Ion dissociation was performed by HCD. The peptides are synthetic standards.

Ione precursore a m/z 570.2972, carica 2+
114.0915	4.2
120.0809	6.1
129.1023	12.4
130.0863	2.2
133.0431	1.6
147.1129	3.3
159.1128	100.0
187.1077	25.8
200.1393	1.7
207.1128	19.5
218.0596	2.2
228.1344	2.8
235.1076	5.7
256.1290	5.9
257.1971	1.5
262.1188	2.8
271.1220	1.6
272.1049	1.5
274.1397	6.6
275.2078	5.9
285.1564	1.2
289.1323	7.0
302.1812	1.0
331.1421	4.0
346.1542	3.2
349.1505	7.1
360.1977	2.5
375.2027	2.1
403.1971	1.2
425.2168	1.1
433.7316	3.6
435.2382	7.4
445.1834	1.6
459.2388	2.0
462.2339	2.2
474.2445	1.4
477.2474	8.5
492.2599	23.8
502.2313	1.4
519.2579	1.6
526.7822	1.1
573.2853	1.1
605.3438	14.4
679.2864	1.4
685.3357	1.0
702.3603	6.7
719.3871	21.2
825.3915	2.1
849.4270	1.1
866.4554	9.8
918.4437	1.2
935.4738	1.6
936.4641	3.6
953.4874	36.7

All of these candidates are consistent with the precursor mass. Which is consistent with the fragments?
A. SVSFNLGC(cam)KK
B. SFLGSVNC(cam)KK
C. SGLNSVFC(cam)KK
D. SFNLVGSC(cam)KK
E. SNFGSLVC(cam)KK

SVSFNLGC(cam)KK, choice A. Matched b and y ions per candidate: 14 for A, 5 for B, 4 for C, 7 for D and 5 for E.

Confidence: almost certain, 99%
Peak annotations:
- a2, 159.1128
- y8, 953.4874
- b2, 187.1077
- y4, 492.2599
- y6, 719.3871
- int(SF-CO), 207.1128
- y5, 605.3438
- y1-H2O, 129.1023
- y7, 866.4554
- y8 2+, 477.2474
- y3, 435.2382
- int(SFN), 349.1505
- int(C(cam)K), 289.1323
- y6-NH3, 702.3603
- b3, 274.1397
- imm. F, 120.0809
- b3-H2O, 256.1290
- y2, 275.2078
- int(SF), 235.1076
- int(LGC(cam)), 331.1421
- y8-NH3, 936.4641
- y7 2+, 433.7316
- y1, 147.1129
- int(GC(cam)K), 346.1542
- int(NL), 228.1344
- int(FN), 262.1188
- y6 2+, 360.1977
- int(GC(cam)), 218.0596
- int(SFNL), 462.2339
- y1-NH3, 130.0863
- int(FNL), 375.2027
- int(LGC(cam)K), 459.2388
- int(NL-CO), 200.1393
- int(NLGC(cam)), 445.1834
- y8-H2O, 935.4738
- imm. C(cam), 133.0431
- y2-H2O, 257.1971
- b4-H2O, 403.1971
- int(NLG), 285.1564
- y9 2+, 526.7822
- y7-NH3, 849.4270
- y7-NH3 2+, 425.2168